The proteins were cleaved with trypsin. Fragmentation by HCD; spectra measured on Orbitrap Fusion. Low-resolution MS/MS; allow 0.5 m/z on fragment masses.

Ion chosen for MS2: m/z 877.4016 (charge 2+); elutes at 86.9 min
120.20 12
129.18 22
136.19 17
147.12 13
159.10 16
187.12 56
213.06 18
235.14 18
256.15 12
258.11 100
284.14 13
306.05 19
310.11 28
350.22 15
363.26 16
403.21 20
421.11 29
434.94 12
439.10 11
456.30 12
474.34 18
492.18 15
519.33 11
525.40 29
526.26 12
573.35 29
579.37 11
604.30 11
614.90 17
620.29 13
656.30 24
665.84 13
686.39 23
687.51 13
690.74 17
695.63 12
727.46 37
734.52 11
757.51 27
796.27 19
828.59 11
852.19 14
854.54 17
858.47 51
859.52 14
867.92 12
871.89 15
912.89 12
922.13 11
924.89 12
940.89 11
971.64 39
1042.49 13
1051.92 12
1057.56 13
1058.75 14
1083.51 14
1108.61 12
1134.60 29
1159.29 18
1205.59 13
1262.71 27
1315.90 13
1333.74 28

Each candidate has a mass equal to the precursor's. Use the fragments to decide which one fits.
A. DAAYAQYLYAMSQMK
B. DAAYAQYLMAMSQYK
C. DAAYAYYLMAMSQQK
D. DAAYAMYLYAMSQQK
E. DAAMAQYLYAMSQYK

Which one? B, DAAYAQYLMAMSQYK. Looking at matched b and y ions, we get 12 for A, 15 for B, 8 for C, 8 for D and 7 for E.

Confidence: near certain, 99%
Peaks accounted for:
147.12  y1
310.11  y2
525.40  y4
656.30  y5
727.46  y6
858.47  y7
971.64  y8
1134.60  y9
1262.71  y10
1333.74  y11
187.12  b2
258.11  b3
421.11  b4
492.18  b5
620.29  b6
129.18  y1-H2O
403.21  b4-H2O
474.34  b5-H2O
159.10  a2
136.19  Imm-Y
526.26  y4 isotope
859.52  y7 isotope